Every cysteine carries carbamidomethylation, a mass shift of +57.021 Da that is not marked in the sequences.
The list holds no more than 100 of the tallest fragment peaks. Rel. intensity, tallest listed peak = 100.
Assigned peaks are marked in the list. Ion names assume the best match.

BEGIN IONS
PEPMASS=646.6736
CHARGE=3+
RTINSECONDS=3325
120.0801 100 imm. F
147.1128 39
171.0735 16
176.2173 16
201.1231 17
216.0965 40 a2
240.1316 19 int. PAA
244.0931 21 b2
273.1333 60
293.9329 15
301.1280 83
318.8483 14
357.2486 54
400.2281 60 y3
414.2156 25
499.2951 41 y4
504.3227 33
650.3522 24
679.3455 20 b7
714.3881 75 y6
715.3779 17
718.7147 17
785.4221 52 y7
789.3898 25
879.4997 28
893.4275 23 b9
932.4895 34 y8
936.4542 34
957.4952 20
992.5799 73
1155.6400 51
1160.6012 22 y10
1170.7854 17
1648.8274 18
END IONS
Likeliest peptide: NEPAAPVVDLFASQVPQR
Estimated probability: 0.99
Mods: none; Formula: C86H136N24O27; Calculated monoisotopic mass: 1937.0007 Da; Explained intensity: 42%; Cleavages seen: 9 of 17; From protein: BRCA1-associated RING domain protein 1 (brd-1, Q21209); Taxon: Caenorhabditis elegans; Measured neutral mass: 1936.999 Da; Residues whose order the peaks leave open: N1-E2, P3-V7, S13-Q14, P16-R18

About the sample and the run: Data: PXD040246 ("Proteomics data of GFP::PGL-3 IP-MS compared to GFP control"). Species: Caenorhabditis elegans. Conditions of this sample: material: embryos; treatment: heat stress (26 °C); extract: GFP-Trap immunoprecipitation. Digestion protease: trypsin. Recorded with HCD fragmentation (instrument: Orbitrap Exploris 480).